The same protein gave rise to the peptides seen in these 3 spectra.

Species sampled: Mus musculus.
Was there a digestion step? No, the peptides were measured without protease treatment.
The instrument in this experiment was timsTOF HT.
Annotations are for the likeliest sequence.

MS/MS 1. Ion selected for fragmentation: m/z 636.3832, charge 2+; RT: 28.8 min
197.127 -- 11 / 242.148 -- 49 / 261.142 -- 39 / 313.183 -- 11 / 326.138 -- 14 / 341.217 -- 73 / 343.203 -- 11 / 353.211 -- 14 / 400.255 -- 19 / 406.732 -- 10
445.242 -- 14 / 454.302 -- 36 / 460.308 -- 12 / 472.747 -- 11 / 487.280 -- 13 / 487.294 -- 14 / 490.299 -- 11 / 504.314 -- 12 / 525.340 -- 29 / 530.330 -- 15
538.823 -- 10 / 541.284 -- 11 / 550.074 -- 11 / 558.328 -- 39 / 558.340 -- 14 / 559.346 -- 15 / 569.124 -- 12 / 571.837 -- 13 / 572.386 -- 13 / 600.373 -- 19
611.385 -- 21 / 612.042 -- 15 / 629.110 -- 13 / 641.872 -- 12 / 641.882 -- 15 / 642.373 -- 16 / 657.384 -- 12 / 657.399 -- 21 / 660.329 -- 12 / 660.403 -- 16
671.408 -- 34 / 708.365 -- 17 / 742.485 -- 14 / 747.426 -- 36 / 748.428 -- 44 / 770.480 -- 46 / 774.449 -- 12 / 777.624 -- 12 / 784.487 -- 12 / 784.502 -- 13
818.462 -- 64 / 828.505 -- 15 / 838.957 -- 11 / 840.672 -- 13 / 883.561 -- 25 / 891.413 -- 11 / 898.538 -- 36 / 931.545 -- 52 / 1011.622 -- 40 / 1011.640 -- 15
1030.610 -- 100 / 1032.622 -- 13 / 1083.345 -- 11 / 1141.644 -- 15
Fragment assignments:
261.142,y2
660.403,y6
747.426,y7
818.462,y8
931.545,y9
1030.610,y10
242.148,b2
341.217,b3
454.302,b4
525.340,b5
898.538,b9
1011.622,b10
642.373,y6-H2O
1141.644,y11-NH3
400.255,internal-LASK
Rank 1: IQVLASKSAILE (confidence 0.99)

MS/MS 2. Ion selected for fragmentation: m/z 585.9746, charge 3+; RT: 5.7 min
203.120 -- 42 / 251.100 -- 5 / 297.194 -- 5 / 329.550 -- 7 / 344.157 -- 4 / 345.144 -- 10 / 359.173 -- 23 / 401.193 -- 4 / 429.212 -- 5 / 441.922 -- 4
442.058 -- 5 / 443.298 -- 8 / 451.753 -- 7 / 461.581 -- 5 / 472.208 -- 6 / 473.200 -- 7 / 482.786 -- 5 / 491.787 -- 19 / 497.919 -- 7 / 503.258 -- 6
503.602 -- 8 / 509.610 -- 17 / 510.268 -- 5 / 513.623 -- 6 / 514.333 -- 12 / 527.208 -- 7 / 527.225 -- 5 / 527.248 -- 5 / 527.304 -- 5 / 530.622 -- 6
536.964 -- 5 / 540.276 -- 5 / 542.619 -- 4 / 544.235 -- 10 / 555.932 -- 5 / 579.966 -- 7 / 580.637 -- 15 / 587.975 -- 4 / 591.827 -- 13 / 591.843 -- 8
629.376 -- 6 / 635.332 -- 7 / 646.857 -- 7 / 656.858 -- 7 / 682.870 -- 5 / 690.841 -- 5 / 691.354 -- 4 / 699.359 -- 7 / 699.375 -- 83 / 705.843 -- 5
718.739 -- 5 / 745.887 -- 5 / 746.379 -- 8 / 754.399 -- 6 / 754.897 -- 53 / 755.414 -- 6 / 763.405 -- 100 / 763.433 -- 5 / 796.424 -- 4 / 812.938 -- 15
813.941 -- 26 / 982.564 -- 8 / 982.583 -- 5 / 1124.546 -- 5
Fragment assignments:
443.298,y4
514.333,y5
982.564,y9
491.787,y9++
527.304,y10++
591.827,y11++
699.375,y13++
763.405,y14++
812.938,y15++
359.173,b3
705.843,b13++
482.786,y9-H2O++
646.857,y12-H2O++
754.399,y14-H2O++
754.897,y14-NH3++
203.120,a2
579.966,parent-H2O+++
297.194,internal-APK
344.157,internal-QSQ
473.200,internal-QSQE
540.276,internal-PKQDA
Rank 1: MVQSQEAPKQDAPAKK (confidence 0.99)

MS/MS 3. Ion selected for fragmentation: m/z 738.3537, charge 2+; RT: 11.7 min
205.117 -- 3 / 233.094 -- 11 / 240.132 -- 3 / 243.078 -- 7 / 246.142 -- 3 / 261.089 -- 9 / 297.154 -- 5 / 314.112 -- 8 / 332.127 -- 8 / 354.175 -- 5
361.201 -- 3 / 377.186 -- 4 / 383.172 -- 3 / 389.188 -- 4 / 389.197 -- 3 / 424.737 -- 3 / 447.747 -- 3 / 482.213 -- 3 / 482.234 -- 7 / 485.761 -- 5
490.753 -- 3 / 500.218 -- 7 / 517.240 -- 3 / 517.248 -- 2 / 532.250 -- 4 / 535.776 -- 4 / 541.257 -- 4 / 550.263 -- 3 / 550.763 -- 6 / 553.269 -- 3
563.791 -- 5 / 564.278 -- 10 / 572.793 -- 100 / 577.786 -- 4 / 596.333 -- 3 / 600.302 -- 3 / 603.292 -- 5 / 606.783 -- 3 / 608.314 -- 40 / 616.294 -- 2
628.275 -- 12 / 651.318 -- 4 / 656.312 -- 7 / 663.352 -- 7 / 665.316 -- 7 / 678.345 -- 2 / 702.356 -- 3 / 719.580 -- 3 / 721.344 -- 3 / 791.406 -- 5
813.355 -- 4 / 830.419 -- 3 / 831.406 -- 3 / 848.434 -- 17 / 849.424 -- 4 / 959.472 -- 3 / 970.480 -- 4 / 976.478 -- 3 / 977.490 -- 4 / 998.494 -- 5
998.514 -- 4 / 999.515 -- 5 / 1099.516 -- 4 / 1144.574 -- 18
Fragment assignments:
246.142,y2
377.186,y3
663.352,y6
791.406,y7
848.434,y8
976.478,y9
1144.574,y11
572.793,y11++
608.314,y12++
261.089,b2
332.127,b3
500.218,b5
628.275,b6
813.355,b8
1099.516,b11
550.263,b11++
665.316,b13++
517.240,y5-H2O
830.419,y8-H2O
831.406,y8-NH3
959.472,y9-NH3
563.791,y11-H2O++
564.278,y11-NH3++
243.078,b2-H2O
314.112,b3-H2O
482.213,b5-H2O
541.257,b11-H2O++
606.783,b12-H2O++
656.312,b13-H2O++
233.094,a2
240.132,internal-APA
297.154,internal-PAQ
354.175,internal-PAQG
482.234,internal-PAQGQ
Rank 1: EMAPAQGQKASMVQ (confidence 0.99)

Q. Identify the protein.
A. Ribosome-binding protein 1 (Rrbp1, Q99PL5).